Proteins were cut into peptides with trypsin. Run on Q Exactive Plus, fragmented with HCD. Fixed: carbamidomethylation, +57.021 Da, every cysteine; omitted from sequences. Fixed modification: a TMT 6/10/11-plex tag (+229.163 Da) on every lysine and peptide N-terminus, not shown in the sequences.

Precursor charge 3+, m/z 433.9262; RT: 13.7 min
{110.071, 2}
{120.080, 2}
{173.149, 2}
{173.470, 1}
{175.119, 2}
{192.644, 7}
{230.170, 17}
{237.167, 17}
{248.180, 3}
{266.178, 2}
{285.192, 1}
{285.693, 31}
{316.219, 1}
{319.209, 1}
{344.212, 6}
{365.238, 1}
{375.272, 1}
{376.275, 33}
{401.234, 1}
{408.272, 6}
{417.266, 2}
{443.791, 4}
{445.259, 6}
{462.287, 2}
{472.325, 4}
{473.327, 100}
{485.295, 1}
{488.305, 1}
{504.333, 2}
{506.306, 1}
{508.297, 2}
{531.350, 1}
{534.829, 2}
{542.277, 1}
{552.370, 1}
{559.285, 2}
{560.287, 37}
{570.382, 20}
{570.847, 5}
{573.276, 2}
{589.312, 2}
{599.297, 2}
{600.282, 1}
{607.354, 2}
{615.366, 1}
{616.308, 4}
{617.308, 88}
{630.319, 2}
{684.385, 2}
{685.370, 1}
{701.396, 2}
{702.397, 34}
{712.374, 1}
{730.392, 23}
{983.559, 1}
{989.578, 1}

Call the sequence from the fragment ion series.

The precursor at m/z 433.9262, charge 3+, has a neutral mass of 1298.757 Da.

Series: y; read from: C-terminus; start: water plus a proton (19.018):
y1 376.275: +357.257 = K(+229.16)
y2 473.327: +97.052 = P
y3 570.382: +97.055 = P
Step from the last y ion to MH+: 729.38 = a gap (residues unknown)

Series: b; read from: N-terminus; start: a proton (1.007):
b1 344.212: +343.205 = N with the terminal +229.16
b2 445.259: +101.047 = T
b3 560.287: +115.028 = D
b4 617.308: +57.021 = G
b5 730.392: +113.084 = L/I
Whole peptide (MH+, less water) minus the last b ion: 551.36 = a gap (residues unknown)

The matched peptide reads NTDGLPPK and has a calculated mass of 1298.760 Da. The mass differences alone cannot distinguish L from I.

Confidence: high
Explained peaks: 230.170 = cleaved tag; 237.167 = y2²⁺; 285.693 = y3²⁺; 316.219 = a1; 344.212 = b1; 376.275 = y1; 417.266 = a2; 445.259 = b2; 473.327 = y2; 542.277 = b3-H2O; 552.370 = y3-H2O; 560.287 = b3; 570.382 = y3; 589.312 = a4; 599.297 = b4-H2O; 600.282 = b4-NH3; 617.308 = b4; 702.397 = a5; 712.374 = b5-H2O; 730.392 = b5